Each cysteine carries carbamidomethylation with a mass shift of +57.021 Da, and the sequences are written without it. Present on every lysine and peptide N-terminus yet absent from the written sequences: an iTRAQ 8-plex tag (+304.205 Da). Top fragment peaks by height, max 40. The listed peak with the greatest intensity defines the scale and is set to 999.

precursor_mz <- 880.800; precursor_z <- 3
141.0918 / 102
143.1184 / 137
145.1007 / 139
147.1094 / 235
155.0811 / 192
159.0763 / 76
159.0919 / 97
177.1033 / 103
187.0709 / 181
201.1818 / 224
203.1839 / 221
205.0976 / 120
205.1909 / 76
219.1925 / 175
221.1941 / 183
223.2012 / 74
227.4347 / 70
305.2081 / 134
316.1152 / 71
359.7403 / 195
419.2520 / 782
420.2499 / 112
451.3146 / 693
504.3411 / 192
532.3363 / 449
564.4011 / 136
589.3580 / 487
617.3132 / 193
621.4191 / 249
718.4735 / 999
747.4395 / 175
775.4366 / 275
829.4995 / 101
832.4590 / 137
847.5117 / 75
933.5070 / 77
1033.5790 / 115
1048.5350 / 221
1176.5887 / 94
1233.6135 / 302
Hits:
#1 NIGWGTDQGIGGFGEEPGIK (very high)
Modifications: only the fixed ones
Monoisotopic mass: 2639.3805 Da
Matched intensity: 76%
Backbone bonds with an ion: 15 of 19
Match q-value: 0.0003
Neutral mass: 2639.378 Da
Residues the ladder does not order: I10-F13, G14-E15
Fragment matches: 155.0811 = int PG | 159.0763 = int GT | 159.0919 = immonium W | 177.1033 = int GF-28 | 187.0709 = int GE | 205.0976 = int GF | 316.1152 = int GEE | 359.7403 = y_4(2+) | 419.2520 = b_1 | 451.3146 = y_1 | 504.3411 = a_2 | 532.3363 = b_2 | 564.4011 = y_2 | 589.3580 = b_3 | 621.4191 = y_3 | 718.4735 = y_4 | 747.4395 = a_4 | 775.4366 = b_4 | 829.4995 = y_5-18 | 832.4590 = b_5 | 847.5117 = y_5 | 933.5070 = b_6 | 1033.5790 = y_7 | 1048.5350 = b_7 | 1176.5887 = b_8 | 1233.6135 = b_9

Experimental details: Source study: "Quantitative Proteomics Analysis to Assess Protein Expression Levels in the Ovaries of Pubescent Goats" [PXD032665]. Sample origin: Capra hircus. Sample details: strain: Anhui white goat; material: ovary; itraq mix: prepubertal and pubertal ovaries. The proteins underwent trypsin digestion. Data acquired on Q Exactive HF.